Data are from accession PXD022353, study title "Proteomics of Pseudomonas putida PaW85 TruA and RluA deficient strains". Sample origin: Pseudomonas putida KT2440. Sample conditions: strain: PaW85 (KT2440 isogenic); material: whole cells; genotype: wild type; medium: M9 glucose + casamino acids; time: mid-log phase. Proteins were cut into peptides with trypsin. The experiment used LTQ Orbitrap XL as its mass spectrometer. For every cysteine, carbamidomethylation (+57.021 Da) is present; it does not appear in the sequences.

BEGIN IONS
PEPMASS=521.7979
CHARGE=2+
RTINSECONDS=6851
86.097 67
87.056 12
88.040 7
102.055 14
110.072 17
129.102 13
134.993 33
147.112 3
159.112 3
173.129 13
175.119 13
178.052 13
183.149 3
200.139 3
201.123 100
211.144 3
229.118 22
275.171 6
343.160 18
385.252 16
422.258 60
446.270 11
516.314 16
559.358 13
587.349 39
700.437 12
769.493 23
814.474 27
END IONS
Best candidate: DLNLALQGAK
Confidence in the match: 99%
Other contenders: none close
Monoisotopic mass: 1041.5819 Da
Error: -0.6 ppm
Explained intensity: 59%
Bonds covered: 6 of 9
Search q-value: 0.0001
Protein's organism: Pseudomonas putida
Measured neutral mass: 1041.581 Da
Order taken from the database: D1-L2, L6-Q7, G8-A9
Interpreted peaks:
- a2, 201.123
- imm(L/I), 86.097
- y6, 587.349
- y8, 814.474
- b2, 229.118
- b3, 343.160
- y5, 516.314
- y1-H2O, 129.102
- imm(N), 87.056
- y7, 700.437
- a1, 88.040
- y3, 275.171
- y1, 147.112
- y2-H2O, 200.139